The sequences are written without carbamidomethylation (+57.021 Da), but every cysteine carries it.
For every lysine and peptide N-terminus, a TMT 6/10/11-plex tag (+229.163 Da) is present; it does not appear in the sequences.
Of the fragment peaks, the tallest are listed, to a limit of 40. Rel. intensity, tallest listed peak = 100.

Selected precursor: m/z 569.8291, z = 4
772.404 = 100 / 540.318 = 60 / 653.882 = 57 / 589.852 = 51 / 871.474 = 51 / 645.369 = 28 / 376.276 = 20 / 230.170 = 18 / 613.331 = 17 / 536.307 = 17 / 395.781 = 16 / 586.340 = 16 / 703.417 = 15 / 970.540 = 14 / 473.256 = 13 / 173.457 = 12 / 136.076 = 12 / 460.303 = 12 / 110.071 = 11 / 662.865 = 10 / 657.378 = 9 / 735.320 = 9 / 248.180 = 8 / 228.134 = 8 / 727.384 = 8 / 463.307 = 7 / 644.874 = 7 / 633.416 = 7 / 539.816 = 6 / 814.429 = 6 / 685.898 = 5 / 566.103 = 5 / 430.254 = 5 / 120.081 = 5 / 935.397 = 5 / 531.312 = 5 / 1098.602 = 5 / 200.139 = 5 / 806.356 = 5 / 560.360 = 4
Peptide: QDLADVVQVCEGKK 99%
Modified residues: only the fixed ones
Elemental formula: C90[13C]12H173N22[15N]3O30S
Mass error: +2.6 ppm
Explained intensity: 75%
Source protein: Cytoplasmic dynein 1 heavy chain 1 (DYNC1H1, Q14204)
Protein positions: 4429-4442
Precursor neutral mass: 2275.287 Da
Labelled peaks: 772.404 -> b5, 540.318 -> y5(2+), 653.882 -> y7(2+), 589.852 -> y6(2+), 871.474 -> b6, 645.369 -> y7-NH3(2+), 376.276 -> y1, 230.170 -> cleaved tag, 395.781 -> y3(2+), 586.340 -> b3, 703.417 -> y8(2+), 970.540 -> b7, 473.256 -> b2, 460.303 -> y4(2+), 657.378 -> b4, 228.134 -> internal VQ, 644.874 -> y7-H2O(2+), 531.312 -> y5-H2O(2+), 1098.602 -> b8, 200.139 -> internal VQ-CO

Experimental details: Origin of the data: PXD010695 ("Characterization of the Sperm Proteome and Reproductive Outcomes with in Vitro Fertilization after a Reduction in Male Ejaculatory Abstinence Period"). This one is from Homo sapiens. Recorded for this sample: material: sperm from semen; clinical group: normal. Digestion: trypsin. The fragmentation method was HCD, and the measurements were made on Orbitrap Fusion.